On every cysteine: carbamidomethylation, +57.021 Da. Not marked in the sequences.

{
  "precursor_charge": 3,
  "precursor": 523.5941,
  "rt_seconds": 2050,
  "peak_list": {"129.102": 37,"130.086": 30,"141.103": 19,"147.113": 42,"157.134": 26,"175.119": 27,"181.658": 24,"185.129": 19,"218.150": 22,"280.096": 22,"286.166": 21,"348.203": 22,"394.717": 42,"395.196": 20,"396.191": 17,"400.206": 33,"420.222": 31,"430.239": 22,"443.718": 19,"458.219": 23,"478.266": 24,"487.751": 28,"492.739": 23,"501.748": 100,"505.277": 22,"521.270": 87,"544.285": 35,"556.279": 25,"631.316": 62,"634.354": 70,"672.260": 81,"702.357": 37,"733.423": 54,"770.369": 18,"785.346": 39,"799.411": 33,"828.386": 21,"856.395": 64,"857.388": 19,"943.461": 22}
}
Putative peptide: LASGEPASGPASNSPAR, probability 0.99
PTMs: none; Formula: C64H105N21O25; Matched intensity: 26%; Cleavages seen: 9 of 16; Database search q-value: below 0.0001; Species: Mycobacterium tuberculosis
Fragment matches: 175.119 y1+ +R | 430.239 y4+ +SPA | 544.285 y5+ +N | 631.316 y6+ +S | 702.357 y7+ +A | 799.411 y8+ +P | 400.206 y8++ | 943.461 y10+ +SG | 556.279 y12++ +PA | 185.129 b2+ +LA | 770.369 b9+ | 157.134 a2+

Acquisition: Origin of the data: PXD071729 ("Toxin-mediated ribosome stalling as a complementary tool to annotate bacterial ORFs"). Organism: Mycobacterium tuberculosis H37Rv. Enzymatic digestion was performed using trypsin. Note that the instrument was Orbitrap Eclipse.